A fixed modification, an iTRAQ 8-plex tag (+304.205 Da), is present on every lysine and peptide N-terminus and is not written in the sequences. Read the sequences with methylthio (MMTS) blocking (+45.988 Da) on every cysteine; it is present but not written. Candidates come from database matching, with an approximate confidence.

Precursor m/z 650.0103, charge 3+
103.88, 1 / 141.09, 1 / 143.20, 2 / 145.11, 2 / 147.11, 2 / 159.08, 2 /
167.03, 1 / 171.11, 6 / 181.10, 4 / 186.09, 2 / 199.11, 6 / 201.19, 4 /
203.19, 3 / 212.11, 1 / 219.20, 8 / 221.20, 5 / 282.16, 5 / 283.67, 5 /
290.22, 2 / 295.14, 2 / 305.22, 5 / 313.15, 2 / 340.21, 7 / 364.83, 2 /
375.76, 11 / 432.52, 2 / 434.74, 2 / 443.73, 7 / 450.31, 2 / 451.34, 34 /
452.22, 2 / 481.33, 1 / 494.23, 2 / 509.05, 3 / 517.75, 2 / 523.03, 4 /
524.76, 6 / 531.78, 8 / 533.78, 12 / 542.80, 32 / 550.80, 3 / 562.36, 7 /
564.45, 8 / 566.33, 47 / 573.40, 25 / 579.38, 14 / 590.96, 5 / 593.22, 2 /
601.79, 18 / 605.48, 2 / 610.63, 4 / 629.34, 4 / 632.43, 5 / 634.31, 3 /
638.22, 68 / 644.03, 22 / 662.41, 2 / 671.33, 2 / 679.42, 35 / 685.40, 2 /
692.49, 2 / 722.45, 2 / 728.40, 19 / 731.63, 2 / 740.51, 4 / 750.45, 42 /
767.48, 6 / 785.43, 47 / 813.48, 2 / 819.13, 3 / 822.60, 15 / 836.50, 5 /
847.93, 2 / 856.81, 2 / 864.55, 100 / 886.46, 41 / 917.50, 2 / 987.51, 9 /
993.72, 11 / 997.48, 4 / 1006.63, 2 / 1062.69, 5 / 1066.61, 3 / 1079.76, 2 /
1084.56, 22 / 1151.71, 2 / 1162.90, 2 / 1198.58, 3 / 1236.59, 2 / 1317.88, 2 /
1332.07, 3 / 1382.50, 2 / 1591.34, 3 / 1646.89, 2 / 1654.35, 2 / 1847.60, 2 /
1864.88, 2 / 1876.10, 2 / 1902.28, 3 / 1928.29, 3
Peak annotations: 451.34: y1, 579.38: y2, 290.22: y2 2+, 728.40: y3, 785.43: y4, 886.46: y5, 443.73: y5 2+, 987.51: y6, 494.23: y6 2+, 1084.56: y7, 542.80: y7 2+, 1198.58: y8, 566.33: b2, 679.42: b3, 750.45: b4, 375.76: b4 2+, 864.55: b5, 1062.69: b7, 531.78: b7 2+, 562.36: y2-NH3, 767.48: y4-H2O, 1066.61: y7-H2O, 533.78: y7-H2O 2+, 590.96: y8-H2O 2+, 662.41: b3-NH3, 573.40: b8-H2O 2+, 601.79: b9-H2O 2+, 836.50: a5, 644.03: prec-H2O 3+
Possible peptides:
1. FNIANPTTGCQK, 99%
Molecular formula: C70[13C]14H138N22[15N]2O24S2
Intensity explained: 67%
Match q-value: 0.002
Observed mass: 1947.009 Da
Residues whose order the peaks leave open: F1-N2

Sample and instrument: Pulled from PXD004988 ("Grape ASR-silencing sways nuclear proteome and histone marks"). Origin (species): Vitis vinifera. The study examines how RNAi knockdown of the grape ASR gene VvMSA affects the nuclear proteome of embryogenic cells. Nuclear proteins from wild-type and VvMSA-RNAi cells, four biological replicates each, were split into three sequential extraction fractions. Each fraction set was compared by iTRAQ 8-plex after SCX peptide fractionation. Sample conditions: strain: 41B embryogenic cell line; material: nuclei of embryogenic suspension cells; medium: half-strength MS medium with glycerol, maltose and naphthoxyacetic acid; extract: NaCl fraction (nucleosolic proteins); itraq mix: wild type (4 channels) and VvMSA-RNAi (4 channels). Proteolytic enzyme: trypsin. Mass spectrometer: LTQ Orbitrap Velos. Low-resolution MS/MS; allow 0.5 m/z on fragment masses.